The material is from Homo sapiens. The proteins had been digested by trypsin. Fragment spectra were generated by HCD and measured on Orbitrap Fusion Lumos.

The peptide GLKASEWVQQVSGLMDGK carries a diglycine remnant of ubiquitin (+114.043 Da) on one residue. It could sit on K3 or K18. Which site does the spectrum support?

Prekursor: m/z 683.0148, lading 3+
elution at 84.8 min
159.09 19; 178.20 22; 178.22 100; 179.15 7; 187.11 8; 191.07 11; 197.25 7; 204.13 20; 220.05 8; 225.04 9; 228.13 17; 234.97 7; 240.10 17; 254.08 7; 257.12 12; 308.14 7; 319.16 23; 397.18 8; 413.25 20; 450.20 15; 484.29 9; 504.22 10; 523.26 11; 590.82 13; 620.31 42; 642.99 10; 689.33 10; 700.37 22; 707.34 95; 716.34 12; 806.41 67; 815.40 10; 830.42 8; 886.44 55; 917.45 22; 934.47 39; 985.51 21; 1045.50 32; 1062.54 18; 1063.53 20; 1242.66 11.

The modification is placed on K3, which gives GLK[+114.0429]ASEWVQQVSGLMDGK. On the basis of y7 at 707.34, y8 at 806.41 and b7 at 886.44, the site that fits is K3, not K18.

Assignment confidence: secure
Annotation:
imm W 159.09
y2-NH3 187.11
y2 204.13
int(VQ) 228.13
int(QQ) 257.12
y3 319.16
b3 413.25
y4 450.20
b4 484.29
y10-NH3++ 523.26
y6 620.31
y7-H2O 689.33
b6 700.37
y7 707.34
y8 806.41
b7 886.44
y9-NH3 917.45
y9 934.47
b8 985.51
y10-NH3 1045.50
y10 1062.54